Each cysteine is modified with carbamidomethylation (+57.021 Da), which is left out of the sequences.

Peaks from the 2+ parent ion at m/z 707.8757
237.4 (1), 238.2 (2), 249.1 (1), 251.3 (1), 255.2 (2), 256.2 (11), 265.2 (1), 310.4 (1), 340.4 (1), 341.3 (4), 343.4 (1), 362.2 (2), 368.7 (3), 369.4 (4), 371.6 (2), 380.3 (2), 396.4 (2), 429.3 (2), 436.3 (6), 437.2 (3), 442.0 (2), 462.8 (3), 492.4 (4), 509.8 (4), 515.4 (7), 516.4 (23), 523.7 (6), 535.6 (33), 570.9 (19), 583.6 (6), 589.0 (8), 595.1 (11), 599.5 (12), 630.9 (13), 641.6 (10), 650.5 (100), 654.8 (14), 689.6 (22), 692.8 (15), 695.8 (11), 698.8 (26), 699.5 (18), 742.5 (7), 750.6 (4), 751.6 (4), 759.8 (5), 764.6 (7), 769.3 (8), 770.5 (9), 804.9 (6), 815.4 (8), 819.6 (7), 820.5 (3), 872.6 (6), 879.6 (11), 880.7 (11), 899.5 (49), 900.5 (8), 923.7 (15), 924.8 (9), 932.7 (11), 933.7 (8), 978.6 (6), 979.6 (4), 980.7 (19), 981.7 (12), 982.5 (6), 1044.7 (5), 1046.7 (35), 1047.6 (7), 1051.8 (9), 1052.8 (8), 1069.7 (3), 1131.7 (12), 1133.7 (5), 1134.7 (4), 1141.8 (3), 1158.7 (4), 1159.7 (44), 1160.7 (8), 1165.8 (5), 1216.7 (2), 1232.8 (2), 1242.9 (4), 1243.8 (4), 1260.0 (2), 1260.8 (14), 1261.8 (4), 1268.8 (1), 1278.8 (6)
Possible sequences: {"DR[Label:13C(6)15N(4)]NFNIEFITK[Label:13C(6)15N(2)]": 0.99}
Chemical formula: C51[13C]12H97N11[15N]6O19
Calculated mass: 1413.7371 Da
Matched intensity: 48%
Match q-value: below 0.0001
From protein: DNA-directed RNA polymerase subunit epsilon (rpoY, Q931U1)
Protein's organism: Staphylococcus aureus
Neutral mass: 1413.737 Da
Peaks accounted for: 238.2 -> y2-H2O, 256.2 -> y2, 369.4 -> y3, 515.4 -> a4, 516.4 -> y4, 630.9 -> b10++, 641.6 -> y10-H2O++, 650.5 -> y10++, 698.8 -> p-H2O++, 742.5 -> a6, 770.5 -> b6, 872.6 -> y7, 899.5 -> b7, 900.5 -> b7 iso1, 1046.7 -> b8, 1047.6 -> b8 iso1, 1131.7 -> a9, 1133.7 -> y9, 1141.8 -> b9-H2O, 1159.7 -> b9, 1160.7 -> b9 iso1, 1242.9 -> b10-H2O, 1260.8 -> b10, 1261.8 -> b10 iso1

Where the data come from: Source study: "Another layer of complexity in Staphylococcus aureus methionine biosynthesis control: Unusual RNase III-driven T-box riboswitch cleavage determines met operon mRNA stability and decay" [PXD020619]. Origin (species): Staphylococcus aureus subsp. aureus str. Newman. The sample: strain: Newman; material: cells; medium: chemically defined medium without methionine; treatment: methionine addition after methionine deprivation; dose: 10 mM methionine. The proteins had been digested by trypsin. Fragments were measured at unit resolution, so match them within 0.5 m/z.